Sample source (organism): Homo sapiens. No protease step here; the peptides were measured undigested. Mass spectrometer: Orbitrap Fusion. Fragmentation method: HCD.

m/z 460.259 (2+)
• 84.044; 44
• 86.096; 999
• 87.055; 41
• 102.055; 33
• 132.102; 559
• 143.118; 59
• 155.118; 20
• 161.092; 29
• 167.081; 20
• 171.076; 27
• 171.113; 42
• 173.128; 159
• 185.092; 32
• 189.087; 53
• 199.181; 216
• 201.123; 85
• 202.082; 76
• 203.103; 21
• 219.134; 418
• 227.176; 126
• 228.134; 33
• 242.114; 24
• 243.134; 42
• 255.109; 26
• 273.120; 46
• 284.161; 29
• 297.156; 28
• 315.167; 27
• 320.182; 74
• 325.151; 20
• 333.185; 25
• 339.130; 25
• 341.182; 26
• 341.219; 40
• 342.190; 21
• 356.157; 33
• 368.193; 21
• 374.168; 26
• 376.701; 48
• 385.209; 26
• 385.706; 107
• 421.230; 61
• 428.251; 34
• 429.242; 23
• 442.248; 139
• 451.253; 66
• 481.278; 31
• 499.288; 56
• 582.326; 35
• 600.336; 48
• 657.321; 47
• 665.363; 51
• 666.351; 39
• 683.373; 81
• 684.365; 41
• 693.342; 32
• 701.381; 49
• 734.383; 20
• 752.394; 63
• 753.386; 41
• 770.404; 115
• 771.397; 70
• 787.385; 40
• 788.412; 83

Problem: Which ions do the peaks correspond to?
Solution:
mz,ion
86.096,immonium L/I
132.102,y1
219.134,y2
199.181,a2
227.176,b2
770.404,b8-H2O
201.123,y2-H2O
788.412,b8
683.373,b7-H2O
202.082,int(NS)
320.182,y3
451.253,parent-H2O++
421.230,y4
499.288,b5
189.087,int(TS)
701.381,b7
600.336,b6
273.120,int(NSA)
87.055,immonium N
341.219,b3
582.326,b6-H2O
428.251,b4
228.134,int(LN)
185.092,int(TT-H2O)
693.342,y7
481.278,b5-H2O
161.092,int(TS-CO)
297.156,int(LNS-H2O)
171.076,int(TS-H2O)
315.167,int(LNS)
255.109,int(NSA-H2O)
374.168,int(NSAT)
203.103,int(TT)

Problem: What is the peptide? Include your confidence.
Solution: LLNSATTSL - very high, 99%

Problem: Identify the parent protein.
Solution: T-complex protein 1 subunit delta (CCT4, P50991), residues 163 to 171.

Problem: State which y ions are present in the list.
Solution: y1, y2, y3, y4 and y7.

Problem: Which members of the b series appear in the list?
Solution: b2, b3, b4, b5, b6, b7 and b8.

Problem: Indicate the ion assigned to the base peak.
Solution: The ion immonium L/I gives the peak at m/z 86.096; it corresponds to the immonium ion of leucine or isoleucine.